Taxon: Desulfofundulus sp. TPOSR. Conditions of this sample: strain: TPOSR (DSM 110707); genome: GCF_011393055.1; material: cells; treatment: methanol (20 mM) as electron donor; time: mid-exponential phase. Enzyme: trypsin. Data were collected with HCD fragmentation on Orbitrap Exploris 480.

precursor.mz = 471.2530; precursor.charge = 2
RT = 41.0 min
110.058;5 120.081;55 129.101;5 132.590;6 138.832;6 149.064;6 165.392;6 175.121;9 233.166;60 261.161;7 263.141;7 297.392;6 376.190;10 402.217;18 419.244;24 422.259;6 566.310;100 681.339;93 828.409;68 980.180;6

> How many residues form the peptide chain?
7 residues.

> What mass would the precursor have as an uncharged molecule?
The neutral mass is 940.491 Da, from (m/z − 1.00728) × 2.

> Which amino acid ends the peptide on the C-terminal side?
It is arginine (R).

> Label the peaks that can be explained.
{"y1 +R": 175.121, "y3 +PF": 419.244, "y4 +F": 566.310, "y5 +D": 681.339, "y6 +F": 828.409, "b2 +IF": 261.161, "b3 +D": 376.190, "y3-NH3": 402.217, "a2": 233.166, "immonium F": 120.081}

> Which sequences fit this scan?
- IFDFPFR 99%